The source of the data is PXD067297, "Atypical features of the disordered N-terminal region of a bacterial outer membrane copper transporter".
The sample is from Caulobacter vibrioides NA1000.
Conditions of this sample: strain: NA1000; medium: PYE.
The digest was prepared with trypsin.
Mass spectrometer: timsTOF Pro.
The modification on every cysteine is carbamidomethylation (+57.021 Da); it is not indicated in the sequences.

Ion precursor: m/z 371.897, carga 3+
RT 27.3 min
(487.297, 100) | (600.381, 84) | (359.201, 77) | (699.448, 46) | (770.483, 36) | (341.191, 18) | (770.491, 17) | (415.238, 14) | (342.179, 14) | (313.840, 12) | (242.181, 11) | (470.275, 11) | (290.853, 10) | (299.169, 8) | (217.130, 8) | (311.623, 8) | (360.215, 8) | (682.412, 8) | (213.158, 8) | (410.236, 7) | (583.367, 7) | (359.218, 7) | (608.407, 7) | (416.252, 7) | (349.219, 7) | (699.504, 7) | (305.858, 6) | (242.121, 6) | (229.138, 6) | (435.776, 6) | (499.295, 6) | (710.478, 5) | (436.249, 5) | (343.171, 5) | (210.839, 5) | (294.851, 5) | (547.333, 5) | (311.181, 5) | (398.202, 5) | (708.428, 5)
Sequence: MIVAVIKPSR, 99%
Modified residues: none
Monoisotopic mass: 1112.6740 Da
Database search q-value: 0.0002
Residues whose order the peaks leave open: M1-V3, P8-R10
Ion assignments:
y3	359.201
y4	487.297
y5	600.381
y6	699.448
y7	770.491
b4	415.238
y3-H2O	341.191
y3-NH3	342.179
y4-NH3	470.275
y6-NH3	682.412
internal-IV	213.158